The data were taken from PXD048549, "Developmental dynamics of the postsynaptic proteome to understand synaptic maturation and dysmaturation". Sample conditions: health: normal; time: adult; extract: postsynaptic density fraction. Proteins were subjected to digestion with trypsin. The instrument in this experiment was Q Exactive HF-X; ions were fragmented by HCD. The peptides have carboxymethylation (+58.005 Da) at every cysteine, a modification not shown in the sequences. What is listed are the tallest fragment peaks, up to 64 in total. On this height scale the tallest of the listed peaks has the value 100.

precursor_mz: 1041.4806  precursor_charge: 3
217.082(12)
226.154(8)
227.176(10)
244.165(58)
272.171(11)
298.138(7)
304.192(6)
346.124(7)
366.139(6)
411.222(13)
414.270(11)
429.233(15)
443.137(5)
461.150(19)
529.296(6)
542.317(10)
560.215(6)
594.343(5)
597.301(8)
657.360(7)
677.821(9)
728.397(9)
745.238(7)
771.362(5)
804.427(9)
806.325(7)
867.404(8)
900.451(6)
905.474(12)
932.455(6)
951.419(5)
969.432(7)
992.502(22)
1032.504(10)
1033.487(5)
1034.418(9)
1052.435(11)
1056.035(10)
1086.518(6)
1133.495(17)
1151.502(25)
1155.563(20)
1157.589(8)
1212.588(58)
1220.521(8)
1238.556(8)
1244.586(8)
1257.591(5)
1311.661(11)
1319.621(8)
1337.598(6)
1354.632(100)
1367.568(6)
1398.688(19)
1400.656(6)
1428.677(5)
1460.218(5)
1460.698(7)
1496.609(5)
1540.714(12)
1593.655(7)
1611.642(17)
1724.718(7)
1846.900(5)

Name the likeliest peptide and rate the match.
ESETCHPPIVSEEDISVGYSTFQDGIPK [0.99]

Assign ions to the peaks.
b2+ (217.082), y2-H2O+ (226.154), y2+ (244.165), b3+ (346.124), y4+ (414.270), internal IVSE (429.233), internal SEED (461.150), y5+ (529.296), y6+ (657.360), b6+ (745.238), y7+ (804.427), b14++ (806.325), y8+ (905.474), y9+ (992.502), b9-H2O+ (1034.418), b9+ (1052.435), b10-H2O+ (1133.495), b10+ (1151.502), y10+ (1155.563), y11+ (1212.588), b11-H2O+ (1220.521), y12+ (1311.661), b12+ (1367.568), y13+ (1398.688), b13+ (1496.609), b14-H2O+ (1593.655), b14+ (1611.642), b15+ (1724.718)

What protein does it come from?
Ankyrin 2 (ANK2, A0A2R8MG44, Callithrix jacchus), residues 3616 to 3643.